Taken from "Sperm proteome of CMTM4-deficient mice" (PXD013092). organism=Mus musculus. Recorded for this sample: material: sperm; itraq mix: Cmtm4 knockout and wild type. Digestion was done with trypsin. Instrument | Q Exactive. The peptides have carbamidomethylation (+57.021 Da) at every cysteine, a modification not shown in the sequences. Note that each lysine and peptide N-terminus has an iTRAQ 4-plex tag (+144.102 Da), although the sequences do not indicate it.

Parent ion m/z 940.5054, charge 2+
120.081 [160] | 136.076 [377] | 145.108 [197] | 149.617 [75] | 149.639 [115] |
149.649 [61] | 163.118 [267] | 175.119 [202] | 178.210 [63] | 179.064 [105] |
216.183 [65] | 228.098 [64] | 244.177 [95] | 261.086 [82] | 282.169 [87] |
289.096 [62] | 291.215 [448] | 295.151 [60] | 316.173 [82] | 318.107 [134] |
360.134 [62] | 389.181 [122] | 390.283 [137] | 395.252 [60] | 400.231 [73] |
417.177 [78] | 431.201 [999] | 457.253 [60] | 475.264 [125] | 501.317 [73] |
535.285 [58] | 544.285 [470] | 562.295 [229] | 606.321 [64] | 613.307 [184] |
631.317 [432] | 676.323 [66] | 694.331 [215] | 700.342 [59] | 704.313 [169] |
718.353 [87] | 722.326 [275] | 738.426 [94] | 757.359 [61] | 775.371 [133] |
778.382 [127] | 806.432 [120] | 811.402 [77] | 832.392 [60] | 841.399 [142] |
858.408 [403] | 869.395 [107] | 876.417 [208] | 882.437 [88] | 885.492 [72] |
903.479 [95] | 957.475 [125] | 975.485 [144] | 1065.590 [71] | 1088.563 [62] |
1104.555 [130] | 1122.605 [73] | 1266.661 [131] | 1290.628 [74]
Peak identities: 291.215 y(1)+ +K; 390.283 y(2)+ +V; 738.426 y(5)+ +GYQ; 885.492 y(6)+ +F; 282.169 b(1)+ +H; 395.252 b(2)+ +L; 811.402 b(5)+ +QCQ; 882.437 b(6)+ +A; 501.317 y(3)-NH3+; 120.081 immonium F; 136.076 immonium Y; 145.108 tag ion
Ranked matches:
- HLQCQALFGYQVK | high
Chemical formula: C80[13C]6H134N22[15N]2O21S
Error: -3.0 ppm
Explained intensity: 20%
Stretches of unproven order: Q3-Q5, G9-Q11